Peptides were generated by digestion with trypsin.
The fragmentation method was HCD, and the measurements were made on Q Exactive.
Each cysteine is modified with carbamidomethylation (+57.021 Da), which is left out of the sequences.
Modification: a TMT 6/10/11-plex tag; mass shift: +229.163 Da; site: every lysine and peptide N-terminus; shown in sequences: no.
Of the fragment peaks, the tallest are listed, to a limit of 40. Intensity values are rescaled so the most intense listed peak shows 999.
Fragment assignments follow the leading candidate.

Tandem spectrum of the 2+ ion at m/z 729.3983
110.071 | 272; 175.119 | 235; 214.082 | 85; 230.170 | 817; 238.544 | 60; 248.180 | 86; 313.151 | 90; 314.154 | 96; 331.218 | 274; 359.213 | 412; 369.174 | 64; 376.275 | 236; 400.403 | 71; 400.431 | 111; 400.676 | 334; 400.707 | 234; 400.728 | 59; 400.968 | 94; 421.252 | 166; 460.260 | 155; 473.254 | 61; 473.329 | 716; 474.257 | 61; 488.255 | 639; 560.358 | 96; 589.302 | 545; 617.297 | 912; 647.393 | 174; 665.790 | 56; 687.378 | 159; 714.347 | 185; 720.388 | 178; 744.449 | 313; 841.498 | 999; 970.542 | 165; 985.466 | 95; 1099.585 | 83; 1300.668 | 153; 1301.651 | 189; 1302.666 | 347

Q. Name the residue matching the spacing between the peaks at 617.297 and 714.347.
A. Taking the difference yields 97.050, in agreement with proline (P), residue mass 97.053.

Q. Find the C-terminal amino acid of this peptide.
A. K, lysine.

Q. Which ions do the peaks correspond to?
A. 376.275 y1+ +K | 473.329 y2+ +P | 560.358 y3+ +S | 647.393 y4+ +S | 744.449 y5+ +P | 841.498 y6+ +P | 421.252 y6++ | 970.542 y7+ +E | 1099.585 y8+ +E | 359.213 b1+ +E | 488.255 b2+ +E | 617.297 b3+ +E | 714.347 b4+ +P | 985.466 b7+ +PSS | 331.218 a1+ | 460.260 a2+ | 589.302 a3+ | 720.388 p-H2O++ | 369.174 int(PPSS) | 230.170 tag ion

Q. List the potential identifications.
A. EEEPPSSPK
Estimated confidence: confident, 99%

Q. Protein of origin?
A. Apoptosis facilitator Bcl-2-like protein 14 (Bcl2l14, Q6AYK4), residues 102 to 110.

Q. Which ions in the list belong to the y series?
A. y1, y2, y3, y4, y5, y6, y7 and y8.

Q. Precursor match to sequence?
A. The expected m/z is 729.3980, making the error +0.4 ppm.

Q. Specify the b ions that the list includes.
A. b1, b2, b3, b4 and b7.